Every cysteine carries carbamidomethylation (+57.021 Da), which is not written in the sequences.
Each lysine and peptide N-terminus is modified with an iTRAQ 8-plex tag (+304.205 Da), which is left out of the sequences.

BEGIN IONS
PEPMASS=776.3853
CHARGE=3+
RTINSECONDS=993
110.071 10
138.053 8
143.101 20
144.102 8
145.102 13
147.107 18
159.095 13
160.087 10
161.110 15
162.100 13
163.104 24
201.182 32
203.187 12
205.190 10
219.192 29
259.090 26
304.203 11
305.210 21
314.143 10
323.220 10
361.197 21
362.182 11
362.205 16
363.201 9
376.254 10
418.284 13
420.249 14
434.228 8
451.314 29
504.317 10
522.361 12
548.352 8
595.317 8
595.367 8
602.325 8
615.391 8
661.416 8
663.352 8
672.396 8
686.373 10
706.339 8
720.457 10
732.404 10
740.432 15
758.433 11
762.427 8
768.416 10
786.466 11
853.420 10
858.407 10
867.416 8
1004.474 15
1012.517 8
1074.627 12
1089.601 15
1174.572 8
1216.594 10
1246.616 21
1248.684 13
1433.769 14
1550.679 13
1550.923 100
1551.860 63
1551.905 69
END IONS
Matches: {"EDFGGGHPDPNLTYAK as its M+1 isotope": "tentative", "EDFGGGHPDPN[Deamidated]LTYAK": "doubtful"}
Deamidation and a 13C precursor both add about 1 Da.
Identified fragments (first sequence): 110.071 imm(H); 305.210 cleaved tag; 451.314 y1; 786.466 y4; 867.416 b6; 1004.474 b7

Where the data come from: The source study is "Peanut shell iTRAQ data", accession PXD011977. The sample was sourced from Arachis hypogaea. Recorded for this sample: run type: fraction series; material: shell; extract: high-pH reversed-phase peptide fraction; itraq channels: mixed treatment conditions. The digesting enzyme was trypsin. Spectra from TripleTOF 5600.